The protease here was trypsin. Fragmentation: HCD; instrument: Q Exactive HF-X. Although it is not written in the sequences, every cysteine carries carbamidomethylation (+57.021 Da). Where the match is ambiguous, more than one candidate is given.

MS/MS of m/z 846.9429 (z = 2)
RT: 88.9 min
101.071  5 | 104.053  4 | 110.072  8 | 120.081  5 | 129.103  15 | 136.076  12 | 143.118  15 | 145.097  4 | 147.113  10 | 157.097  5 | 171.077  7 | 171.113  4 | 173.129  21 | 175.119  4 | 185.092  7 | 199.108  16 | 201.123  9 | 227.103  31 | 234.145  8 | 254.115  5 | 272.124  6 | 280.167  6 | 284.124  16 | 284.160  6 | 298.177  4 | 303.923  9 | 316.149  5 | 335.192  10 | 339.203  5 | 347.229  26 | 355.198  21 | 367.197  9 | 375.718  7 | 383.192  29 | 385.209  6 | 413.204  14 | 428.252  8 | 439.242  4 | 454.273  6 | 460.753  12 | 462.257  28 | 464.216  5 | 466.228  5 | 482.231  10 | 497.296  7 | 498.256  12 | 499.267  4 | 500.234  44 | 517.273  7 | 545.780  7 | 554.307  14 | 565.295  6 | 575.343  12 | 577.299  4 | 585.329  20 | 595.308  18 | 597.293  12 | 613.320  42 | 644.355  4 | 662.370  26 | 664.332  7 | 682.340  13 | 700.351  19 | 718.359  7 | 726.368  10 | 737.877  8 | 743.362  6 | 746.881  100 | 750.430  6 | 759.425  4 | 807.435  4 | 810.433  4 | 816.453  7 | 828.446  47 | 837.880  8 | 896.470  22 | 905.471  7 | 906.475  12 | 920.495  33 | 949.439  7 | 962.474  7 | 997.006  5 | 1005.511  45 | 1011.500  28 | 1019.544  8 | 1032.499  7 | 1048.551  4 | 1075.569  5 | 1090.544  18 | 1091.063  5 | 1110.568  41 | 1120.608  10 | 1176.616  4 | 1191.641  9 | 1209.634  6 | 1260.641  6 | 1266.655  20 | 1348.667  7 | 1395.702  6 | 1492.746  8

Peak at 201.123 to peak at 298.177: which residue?
The gap comes to 97.054. The residue that fits is proline (P), residue mass 97.053.

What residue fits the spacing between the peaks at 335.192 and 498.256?
The interval measures 163.064 and matches tyrosine (Y), residue mass 163.063.

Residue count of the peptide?
Its length is 16 residues.

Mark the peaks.
746.88  y14++
1110.57  y10
383.19  int PEGV
1011.50  y9
896.47  y8
173.13  a2
1266.66  y12
284.12  int PEG
129.10  y1-H2O
136.08  immonium Y
498.26  y4
597.29  int PEGVVD
726.37  y6
335.19  y3
147.11  y1
201.12  b2
737.88  y14-H2O++
1492.75  y14
272.12  int VDG
565.30  b6-H2O
1209.63  y11
385.21  int EGVV
1395.70  y13
280.17  b3-H2O
466.23  b5-H2O
298.18  b3

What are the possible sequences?
SLPEGVVDGIEVYSTK (very strong, 99%)

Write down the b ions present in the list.
b2 and b3.

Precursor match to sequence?
Using the theoretical m/z of 846.9382, one obtains an error of +5.6 ppm.